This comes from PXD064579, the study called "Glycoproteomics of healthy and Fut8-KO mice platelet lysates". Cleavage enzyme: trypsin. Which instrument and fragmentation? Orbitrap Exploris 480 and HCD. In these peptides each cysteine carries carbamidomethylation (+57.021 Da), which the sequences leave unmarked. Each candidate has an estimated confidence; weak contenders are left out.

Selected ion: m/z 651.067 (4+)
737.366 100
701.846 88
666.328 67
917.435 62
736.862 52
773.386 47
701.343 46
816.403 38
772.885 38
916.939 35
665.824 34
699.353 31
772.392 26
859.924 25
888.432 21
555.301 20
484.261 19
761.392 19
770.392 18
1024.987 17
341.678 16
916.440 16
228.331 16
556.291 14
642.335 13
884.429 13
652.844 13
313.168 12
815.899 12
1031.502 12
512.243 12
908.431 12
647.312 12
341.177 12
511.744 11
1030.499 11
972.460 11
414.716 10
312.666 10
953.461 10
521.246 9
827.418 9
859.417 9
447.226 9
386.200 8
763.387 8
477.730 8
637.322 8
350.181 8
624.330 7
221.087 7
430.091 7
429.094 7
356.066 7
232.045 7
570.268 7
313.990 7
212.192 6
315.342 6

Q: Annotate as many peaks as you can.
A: [(447.23, "y5"), (761.39, "y9"), (1030.50, "y12"), (637.32, "y14^2+"), (665.82, "y15^2+"), (701.34, "y16^2+"), (736.86, "y17^2+"), (772.39, "y18^2+"), (815.90, "y19^2+"), (859.42, "y20^2+"), (916.44, "y22^2+"), (484.26, "b5"), (555.30, "b6"), (642.34, "b7"), (699.35, "b8"), (350.18, "b8^2+"), (770.39, "b9"), (827.42, "b10"), (884.43, "b11"), (763.39, "y18-H2O^2+"), (624.33, "b7-H2O"), (312.67, "b7-H2O^2+"), (341.18, "b8-H2O^2+"), (953.46, "b12-H2O"), (477.73, "b12-NH3^2+"), (521.25, "b13-NH3^2+"), (916.94, "y22^2+ M+1"), (917.44, "y22^2+ M+2"), (1031.50, "y12 M+1")]

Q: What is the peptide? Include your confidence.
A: RAANAASGAGGSSAAAGSRPGDGGSLGSGAR (confident, 99%)

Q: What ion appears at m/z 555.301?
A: The peak at m/z 555.301 is assigned to b6, which represents the first 6 residues (RAANAA), charge 1+.